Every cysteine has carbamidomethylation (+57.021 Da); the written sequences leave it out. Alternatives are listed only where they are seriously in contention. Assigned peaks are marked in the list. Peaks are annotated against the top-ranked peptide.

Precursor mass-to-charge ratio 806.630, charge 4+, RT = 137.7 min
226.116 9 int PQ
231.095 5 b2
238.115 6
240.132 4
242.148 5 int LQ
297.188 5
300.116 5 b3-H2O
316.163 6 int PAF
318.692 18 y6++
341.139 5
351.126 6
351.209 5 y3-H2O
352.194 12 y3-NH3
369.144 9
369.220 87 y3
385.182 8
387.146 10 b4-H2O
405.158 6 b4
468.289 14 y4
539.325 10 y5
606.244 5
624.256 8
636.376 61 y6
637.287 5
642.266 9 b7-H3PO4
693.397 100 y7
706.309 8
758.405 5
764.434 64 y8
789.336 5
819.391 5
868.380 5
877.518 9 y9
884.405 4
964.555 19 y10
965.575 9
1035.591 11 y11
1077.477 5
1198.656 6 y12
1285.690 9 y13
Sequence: ETSSPAS[+79.9663]PQNLQSDTPAFSYASLAGPAVPPR (prob. 60%); or ETSSPASPQNLQSDT[+79.9663]PAFSYASLAGPAVPPR (prob. 10%); or ETSSPASPQNLQS[+79.9663]DTPAFSYASLAGPAVPPR (prob. 10%)

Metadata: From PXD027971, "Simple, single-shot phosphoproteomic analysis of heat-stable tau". Organisms in this study: Macaca mulatta and Rattus norvegicus. Cleavage enzyme: trypsin. The instrument was Q Exactive.